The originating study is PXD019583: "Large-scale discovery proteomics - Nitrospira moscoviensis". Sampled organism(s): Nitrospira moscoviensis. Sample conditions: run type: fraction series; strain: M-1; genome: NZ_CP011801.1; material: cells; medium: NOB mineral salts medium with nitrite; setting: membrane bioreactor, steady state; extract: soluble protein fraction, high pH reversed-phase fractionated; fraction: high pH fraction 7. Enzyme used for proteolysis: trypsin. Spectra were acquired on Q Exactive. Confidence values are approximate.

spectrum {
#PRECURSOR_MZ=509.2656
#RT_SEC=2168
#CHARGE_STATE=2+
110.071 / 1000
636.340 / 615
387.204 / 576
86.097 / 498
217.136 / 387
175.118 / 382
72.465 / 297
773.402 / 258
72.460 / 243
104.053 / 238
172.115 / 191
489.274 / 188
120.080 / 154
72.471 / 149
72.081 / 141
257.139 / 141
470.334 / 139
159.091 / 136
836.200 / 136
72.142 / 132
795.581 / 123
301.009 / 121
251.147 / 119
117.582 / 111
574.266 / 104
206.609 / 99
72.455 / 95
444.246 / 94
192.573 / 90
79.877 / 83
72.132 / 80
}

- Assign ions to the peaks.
  175.118 is y1; 489.274 is y4; 636.340 is y5; 773.402 is y6; 387.204 is y6++; 217.136 is a2; 251.147 is int. LH; 86.097 is L/I immonium; 104.053 is M immonium; 110.071 is H immonium; 120.080 is F immonium

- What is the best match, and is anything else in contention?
  MLHFNSLR, near certain, 98%

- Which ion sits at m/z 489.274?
  Peak at m/z 489.274, assigned y4: the last 4 residues (NSLR), charge 1+.

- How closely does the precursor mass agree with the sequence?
  m/z (calc) = 509.2686; error = -5.8 ppm.

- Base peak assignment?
  That's H immonium at m/z 110.071, in other words the immonium ion of histidine.